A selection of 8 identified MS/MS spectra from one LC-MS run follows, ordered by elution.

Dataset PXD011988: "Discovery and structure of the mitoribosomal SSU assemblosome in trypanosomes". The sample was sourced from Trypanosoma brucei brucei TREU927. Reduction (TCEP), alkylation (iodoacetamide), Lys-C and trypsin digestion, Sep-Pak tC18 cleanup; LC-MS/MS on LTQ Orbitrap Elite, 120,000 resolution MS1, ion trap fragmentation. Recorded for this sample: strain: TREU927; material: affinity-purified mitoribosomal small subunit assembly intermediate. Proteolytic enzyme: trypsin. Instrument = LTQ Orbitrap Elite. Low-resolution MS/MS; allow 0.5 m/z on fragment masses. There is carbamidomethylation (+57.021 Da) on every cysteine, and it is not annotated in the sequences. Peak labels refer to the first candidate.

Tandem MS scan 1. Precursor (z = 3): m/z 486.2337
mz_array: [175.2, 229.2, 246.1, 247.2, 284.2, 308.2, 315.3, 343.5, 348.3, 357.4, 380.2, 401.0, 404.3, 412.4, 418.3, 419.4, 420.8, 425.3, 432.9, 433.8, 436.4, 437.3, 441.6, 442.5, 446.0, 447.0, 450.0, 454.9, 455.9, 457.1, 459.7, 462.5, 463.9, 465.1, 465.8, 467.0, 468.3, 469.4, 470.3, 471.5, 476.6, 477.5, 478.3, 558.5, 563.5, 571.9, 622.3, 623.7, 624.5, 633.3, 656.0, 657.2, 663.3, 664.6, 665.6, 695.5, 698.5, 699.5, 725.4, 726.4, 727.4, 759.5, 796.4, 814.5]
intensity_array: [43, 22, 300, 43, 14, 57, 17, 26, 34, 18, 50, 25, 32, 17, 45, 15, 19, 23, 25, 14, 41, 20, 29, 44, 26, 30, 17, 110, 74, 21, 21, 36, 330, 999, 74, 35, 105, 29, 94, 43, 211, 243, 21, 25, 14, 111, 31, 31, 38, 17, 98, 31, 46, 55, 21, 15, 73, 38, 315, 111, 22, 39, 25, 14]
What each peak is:
- 622.3: y5
- 380.2: y6++
- 470.3: b4
- 698.5: b6
- 418.3: b7++
- 571.9: b9++
- 656.0: b11++
- 699.5: b6 iso1
Leading candidate: REAIPMHM(ox)CPAK - 0.90
Formula: C60H101N19O17S3; Theoretical neutral mass: 1455.6785 Da; Matched intensity: 12%; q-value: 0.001; Protein's organism: Trypanosoma brucei; Measured neutral mass: 1455.679 Da

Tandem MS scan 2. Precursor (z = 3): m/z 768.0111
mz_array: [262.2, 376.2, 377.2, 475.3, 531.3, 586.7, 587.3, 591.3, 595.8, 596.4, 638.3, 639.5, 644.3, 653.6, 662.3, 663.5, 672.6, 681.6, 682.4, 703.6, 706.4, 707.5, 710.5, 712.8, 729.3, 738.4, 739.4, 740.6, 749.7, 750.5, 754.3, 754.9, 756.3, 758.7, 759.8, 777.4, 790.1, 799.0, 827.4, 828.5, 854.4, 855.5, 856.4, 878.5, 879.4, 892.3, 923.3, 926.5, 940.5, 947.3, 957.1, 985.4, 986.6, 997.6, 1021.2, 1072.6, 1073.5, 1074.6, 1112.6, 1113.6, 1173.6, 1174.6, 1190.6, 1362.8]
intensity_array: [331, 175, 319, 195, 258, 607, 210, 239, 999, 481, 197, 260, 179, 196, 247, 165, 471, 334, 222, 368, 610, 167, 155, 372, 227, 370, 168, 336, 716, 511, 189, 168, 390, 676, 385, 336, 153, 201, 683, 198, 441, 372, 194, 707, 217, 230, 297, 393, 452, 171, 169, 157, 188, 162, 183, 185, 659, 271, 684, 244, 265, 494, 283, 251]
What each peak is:
- 262.2: y2
- 591.3: y5
- 706.4: y6
- 777.4: y7
- 878.5: y8
- 475.3: y9++
- 1190.6: y12
- 595.8: y12++
- 653.6: y13++
- 681.6: y14++
- 738.4: y15++
- 827.4: b7
- 940.5: b8
- 997.6: b9
- 1112.6: b10
- 712.8: b14++
- 799.0: b16++
- 892.3: b18++
- 1021.2: b20++
- 1173.6: y12-NH3
- 644.3: y13-H2O++
- 790.1: b16-H2O++
- 707.5: y6 iso1
- 828.5: b7 iso1
- 879.4: y8 iso1
- 1113.6: b10 iso1
Leading candidate: THLDTCVIGDPSGATADAEESR - 0.99
Formula: C92H148N28O39S; Theoretical neutral mass: 2301.0179 Da; Matched intensity: 43%; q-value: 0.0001; Protein's organism: Trypanosoma brucei; Measured neutral mass: 2301.011 Da

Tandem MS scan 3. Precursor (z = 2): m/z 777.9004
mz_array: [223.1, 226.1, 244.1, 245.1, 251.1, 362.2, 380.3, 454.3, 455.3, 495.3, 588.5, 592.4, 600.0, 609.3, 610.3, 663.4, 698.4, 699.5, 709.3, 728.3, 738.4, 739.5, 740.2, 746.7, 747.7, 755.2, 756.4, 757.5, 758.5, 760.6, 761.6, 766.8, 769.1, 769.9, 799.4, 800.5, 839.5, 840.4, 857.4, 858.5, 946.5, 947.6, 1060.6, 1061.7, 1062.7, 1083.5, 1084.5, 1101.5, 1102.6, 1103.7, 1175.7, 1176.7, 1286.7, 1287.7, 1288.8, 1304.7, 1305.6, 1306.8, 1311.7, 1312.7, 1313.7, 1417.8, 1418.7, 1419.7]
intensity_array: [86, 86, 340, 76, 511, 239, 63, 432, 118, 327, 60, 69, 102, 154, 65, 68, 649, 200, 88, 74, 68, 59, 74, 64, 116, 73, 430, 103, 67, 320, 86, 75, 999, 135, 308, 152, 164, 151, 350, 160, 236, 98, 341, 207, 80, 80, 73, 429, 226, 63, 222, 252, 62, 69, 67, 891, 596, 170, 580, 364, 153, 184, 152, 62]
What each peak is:
- 244.1: y2
- 454.3: y4
- 698.4: y6
- 799.4: y7
- 946.5: y8
- 1060.6: y9
- 1175.7: y10
- 588.5: y10++
- 1304.7: y11
- 1417.8: y12
- 709.3: y12++
- 251.1: b2
- 380.3: b3
- 495.3: b4
- 609.3: b5
- 756.4: b6
- 857.4: b7
- 1101.5: b9
- 600.0: b10++
- 1311.7: b11
- 226.1: y2-H2O
- 1286.7: y11-H2O
- 1287.7: y11-NH3
- 362.2: b3-H2O
- 592.4: b5-NH3
- 738.4: b6-H2O
- 1083.5: b9-H2O
- 223.1: a2
- 728.3: a6
- 769.1: prec-H2O++
- 455.3: y4 iso1
- 610.3: b5 iso1
- 699.5: y6 iso1
- 757.5: b6 iso1
- 800.5: y7 iso1
- 858.5: b7 iso1
- 947.6: y8 iso1
- 1061.7: y9 iso1
- 1102.6: b9 iso1
- 1288.8: y11-NH3 iso1
- 1305.6: y11 iso1
- 1312.7: b11 iso1
- 1418.7: y12 iso1
Leading candidate: HLEDNFTPFPLPK - 0.99
Formula: C74H107N17O20; Theoretical neutral mass: 1553.7878 Da; Matched intensity: 82%; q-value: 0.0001; Protein's organism: Trypanosoma brucei; Measured neutral mass: 1553.786 Da

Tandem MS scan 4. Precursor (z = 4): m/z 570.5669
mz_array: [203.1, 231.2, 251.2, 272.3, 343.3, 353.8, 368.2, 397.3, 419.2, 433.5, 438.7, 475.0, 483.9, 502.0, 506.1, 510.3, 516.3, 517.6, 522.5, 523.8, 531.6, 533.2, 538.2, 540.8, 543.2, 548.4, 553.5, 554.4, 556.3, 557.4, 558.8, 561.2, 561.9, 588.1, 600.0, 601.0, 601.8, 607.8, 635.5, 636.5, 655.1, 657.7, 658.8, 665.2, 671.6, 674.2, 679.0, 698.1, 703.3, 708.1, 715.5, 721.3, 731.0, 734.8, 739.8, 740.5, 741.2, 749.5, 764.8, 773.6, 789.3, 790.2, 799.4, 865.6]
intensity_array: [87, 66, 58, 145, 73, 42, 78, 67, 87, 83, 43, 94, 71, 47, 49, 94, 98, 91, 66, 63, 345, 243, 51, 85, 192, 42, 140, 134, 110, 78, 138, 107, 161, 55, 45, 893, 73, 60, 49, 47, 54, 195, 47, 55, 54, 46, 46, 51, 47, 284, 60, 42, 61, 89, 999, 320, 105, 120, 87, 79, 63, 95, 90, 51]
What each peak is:
- 601.0: y10++
- 657.7: y11++
- 708.1: y12++
- 516.3: y13+++
- 251.2: b2
- 635.5: b6
- 865.6: b8
- 433.5: b8++
- 540.8: b10++
- 531.6: b10-H2O++
Leading candidate: LHITLGVMTIPENSREELVK - 0.90
Formula: C100H171N27O31S; Theoretical neutral mass: 2278.2355 Da; Matched intensity: 28%; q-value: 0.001; Protein's organism: Trypanosoma brucei; Measured neutral mass: 2278.238 Da

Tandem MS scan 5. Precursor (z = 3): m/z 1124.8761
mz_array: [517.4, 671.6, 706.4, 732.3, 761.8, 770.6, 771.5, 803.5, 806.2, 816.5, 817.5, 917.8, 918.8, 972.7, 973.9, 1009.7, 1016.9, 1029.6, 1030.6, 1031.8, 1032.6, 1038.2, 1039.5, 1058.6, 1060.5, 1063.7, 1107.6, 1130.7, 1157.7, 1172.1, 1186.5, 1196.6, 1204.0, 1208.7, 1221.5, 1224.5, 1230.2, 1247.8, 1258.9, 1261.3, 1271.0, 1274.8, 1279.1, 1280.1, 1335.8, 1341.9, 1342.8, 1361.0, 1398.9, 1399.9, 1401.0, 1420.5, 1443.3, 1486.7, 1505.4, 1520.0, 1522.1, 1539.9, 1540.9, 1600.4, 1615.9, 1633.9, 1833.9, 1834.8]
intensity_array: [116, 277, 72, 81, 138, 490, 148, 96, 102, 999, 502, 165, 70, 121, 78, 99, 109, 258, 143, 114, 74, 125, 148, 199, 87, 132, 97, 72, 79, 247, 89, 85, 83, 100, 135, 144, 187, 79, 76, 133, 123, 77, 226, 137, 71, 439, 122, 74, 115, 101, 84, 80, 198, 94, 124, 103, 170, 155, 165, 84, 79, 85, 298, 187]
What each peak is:
- 517.4: y5
- 816.5: y8
- 972.7: y10
- 1029.6: y11
- 1130.7: y12
- 1341.9: y14
- 671.6: y14++
- 1539.9: y16
- 770.6: y16++
- 806.2: y17++
- 1107.6: y22++
- 1221.5: y24++
- 1443.3: y28++
- 1258.9: b11
- 1633.9: b14
- 1833.9: b16
- 917.8: b16++
- 1016.9: b18++
- 1279.1: b24++
- 1615.9: b14-H2O
- 817.5: y8 iso1
- 1030.6: y11 iso1
- 1342.8: y14 iso1
- 1540.9: y16 iso1
- 1834.8: b16 iso1
Leading candidate: IMGWSEDLVKVEMDEAPTPNTGGVPSDTAAVR - 0.90
Formula: C144H230N38O51S2; Theoretical neutral mass: 3371.6014 Da; Matched intensity: 56%; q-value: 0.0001; Protein's organism: Trypanosoma brucei; Measured neutral mass: 3371.606 Da

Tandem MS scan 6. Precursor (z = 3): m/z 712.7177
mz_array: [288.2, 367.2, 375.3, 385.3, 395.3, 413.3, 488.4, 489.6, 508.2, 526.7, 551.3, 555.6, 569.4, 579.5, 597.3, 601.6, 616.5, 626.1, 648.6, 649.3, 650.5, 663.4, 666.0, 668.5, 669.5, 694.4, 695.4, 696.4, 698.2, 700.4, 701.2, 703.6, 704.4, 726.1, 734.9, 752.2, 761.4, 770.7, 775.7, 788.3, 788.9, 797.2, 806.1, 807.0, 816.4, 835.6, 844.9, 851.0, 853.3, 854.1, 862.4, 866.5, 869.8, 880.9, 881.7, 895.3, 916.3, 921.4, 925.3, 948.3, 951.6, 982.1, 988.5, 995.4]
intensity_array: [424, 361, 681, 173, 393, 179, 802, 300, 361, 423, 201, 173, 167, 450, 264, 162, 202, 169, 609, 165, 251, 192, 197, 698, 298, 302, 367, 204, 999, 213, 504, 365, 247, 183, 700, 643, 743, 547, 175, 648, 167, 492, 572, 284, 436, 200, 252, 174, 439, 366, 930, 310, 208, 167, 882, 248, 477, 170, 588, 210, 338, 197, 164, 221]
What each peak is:
- 288.2: y2
- 375.3: y3
- 488.4: y4
- 616.5: y5
- 951.6: y8
- 734.9: y13++
- 770.7: y14++
- 806.1: y15++
- 862.4: y16++
- 413.3: b4
- 597.3: b6
- 668.5: b7
- 881.7: b17++
- 925.3: b18++
- 700.4: y6-NH3
- 650.5: b7-H2O
- 666.0: b13-H2O++
- 385.3: a4
- 569.4: a6
- 489.6: y4 iso1
- 669.5: b7 iso1
Leading candidate: ELGILAAPMSTTYATQLSLR - 0.99
Formula: C94H158N24O30S; Theoretical neutral mass: 2135.1296 Da; Matched intensity: 40%; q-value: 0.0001; Protein's organism: Trypanosoma brucei; Measured neutral mass: 2135.131 Da

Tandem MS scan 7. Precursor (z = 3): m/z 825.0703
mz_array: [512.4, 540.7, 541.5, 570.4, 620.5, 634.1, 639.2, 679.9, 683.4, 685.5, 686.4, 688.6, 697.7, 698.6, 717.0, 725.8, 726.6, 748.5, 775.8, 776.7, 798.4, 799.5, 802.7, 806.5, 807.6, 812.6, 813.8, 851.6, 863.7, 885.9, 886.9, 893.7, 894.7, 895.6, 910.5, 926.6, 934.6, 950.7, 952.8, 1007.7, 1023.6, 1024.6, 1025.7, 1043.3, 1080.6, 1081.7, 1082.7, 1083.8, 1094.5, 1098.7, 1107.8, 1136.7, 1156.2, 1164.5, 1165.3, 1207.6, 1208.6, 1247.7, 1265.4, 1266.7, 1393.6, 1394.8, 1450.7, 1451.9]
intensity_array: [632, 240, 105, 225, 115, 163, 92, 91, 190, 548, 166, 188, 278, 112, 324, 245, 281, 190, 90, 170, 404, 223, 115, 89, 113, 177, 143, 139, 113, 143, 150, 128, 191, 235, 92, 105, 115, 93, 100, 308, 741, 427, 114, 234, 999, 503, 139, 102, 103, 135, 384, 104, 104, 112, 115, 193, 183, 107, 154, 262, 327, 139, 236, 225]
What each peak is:
- 570.4: y4
- 685.5: y5
- 798.4: y6
- 926.6: y7
- 1023.6: y8
- 512.4: y8++
- 1080.6: y9
- 1266.7: y10
- 634.1: y10++
- 863.7: y14++
- 620.5: b6
- 748.5: b7
- 934.6: b8
- 1136.7: b10
- 1207.6: b11
- 1393.6: b12
- 1450.7: b13
- 952.8: b17++
- 717.0: b13-H2O++
- 885.9: b16-H2O++
- 686.4: y5 iso1
- 799.5: y6 iso1
- 1024.6: y8 iso1
- 1081.7: y9 iso1
- 1208.6: b11 iso1
- 1394.8: b12 iso1
- 1451.9: b13 iso1
Leading candidate: KLGTGYQWSDAWGPQIDTFFR - 0.99
Formula: C116H161N29O32; Theoretical neutral mass: 2472.1862 Da; Matched intensity: 57%; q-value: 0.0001; Protein's organism: Trypanosoma brucei; Measured neutral mass: 2472.189 Da

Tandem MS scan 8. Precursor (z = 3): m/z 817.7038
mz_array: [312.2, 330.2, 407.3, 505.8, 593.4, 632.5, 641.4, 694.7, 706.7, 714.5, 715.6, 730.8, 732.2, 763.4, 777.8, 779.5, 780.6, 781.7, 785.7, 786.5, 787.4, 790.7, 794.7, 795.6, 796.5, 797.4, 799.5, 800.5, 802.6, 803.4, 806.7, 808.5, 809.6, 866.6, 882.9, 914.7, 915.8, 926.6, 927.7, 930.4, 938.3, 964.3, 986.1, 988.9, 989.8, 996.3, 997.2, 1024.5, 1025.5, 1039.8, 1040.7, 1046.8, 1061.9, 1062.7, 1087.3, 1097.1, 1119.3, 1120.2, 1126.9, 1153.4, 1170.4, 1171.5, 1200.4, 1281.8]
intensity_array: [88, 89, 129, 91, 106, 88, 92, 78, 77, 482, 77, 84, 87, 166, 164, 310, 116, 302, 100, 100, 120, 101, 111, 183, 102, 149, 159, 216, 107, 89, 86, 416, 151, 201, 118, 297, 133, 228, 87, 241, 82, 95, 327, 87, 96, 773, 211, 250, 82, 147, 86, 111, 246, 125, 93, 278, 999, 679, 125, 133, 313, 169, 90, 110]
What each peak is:
- 407.3: y3
- 593.4: y4
- 779.5: y5
- 926.6: y6
- 1170.4: y8
- 714.5: y10++
- 914.7: y13++
- 996.3: y14++
- 1061.9: y15++
- 1119.3: y16++
- 330.2: b3
- 1024.5: b8
- 641.4: b10++
- 706.7: b11++
- 1153.4: b17++
- 312.2: b3-H2O
- 780.6: y5 iso1
- 927.7: y6 iso1
- 1025.5: b8 iso1
- 1171.5: y8 iso1
Leading candidate: LTDMYERDPCMLM(ox)WWFLK - 0.99
Formula: C112H163N25O29S4; Theoretical neutral mass: 2450.0931 Da; Matched intensity: 43%; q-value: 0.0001; Protein's organism: Trypanosoma brucei; Measured neutral mass: 2450.090 Da